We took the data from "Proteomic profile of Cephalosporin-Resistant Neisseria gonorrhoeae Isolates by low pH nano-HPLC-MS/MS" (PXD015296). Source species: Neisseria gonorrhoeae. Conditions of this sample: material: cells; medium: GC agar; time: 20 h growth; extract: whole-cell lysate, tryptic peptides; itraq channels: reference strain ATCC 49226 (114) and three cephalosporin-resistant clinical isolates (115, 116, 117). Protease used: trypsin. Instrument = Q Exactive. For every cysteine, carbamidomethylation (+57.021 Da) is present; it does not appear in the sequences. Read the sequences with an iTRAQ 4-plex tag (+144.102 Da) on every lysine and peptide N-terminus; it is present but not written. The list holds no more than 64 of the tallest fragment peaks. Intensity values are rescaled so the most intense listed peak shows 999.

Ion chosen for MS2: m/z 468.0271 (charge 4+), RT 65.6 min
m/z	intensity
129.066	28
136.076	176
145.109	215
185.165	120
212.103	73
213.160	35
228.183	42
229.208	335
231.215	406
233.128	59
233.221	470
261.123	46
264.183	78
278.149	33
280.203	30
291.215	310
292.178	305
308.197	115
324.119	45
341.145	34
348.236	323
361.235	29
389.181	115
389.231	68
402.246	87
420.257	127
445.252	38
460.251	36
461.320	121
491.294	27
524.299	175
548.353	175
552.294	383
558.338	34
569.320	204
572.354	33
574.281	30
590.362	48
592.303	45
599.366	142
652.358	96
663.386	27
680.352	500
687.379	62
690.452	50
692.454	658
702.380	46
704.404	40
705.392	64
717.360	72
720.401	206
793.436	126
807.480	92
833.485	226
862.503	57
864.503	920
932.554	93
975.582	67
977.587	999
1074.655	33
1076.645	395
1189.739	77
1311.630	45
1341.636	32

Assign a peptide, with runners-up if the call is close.
FPYQIVIGDKEK
Confidence: 99%

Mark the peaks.
ion	m/z
immonium Y	136.076
cleaved tag	145.109
int. IV-CO	185.165
int. IV	213.160
int. PY-CO	233.128
int. PY	261.123
a1	264.183
y1	291.215
b1	292.178
a2	361.235
int. PYQ	389.181
b2	389.231
y2-H2O	402.246
y2	420.257
int. GDK	445.252
a3	524.299
b3	552.294
int. IGDK	558.338
a4	652.358
b4	680.352
y3	692.454
b5	793.436
y4	807.480
y5	864.503
y6	977.587
y7	1076.645
y8	1189.739
Apparently also in the isolation window: FPPLPNELGK/3 at m/z 467.28, with y2 348.236, y3 461.320, y4 590.362, b4 599.366, y5 704.404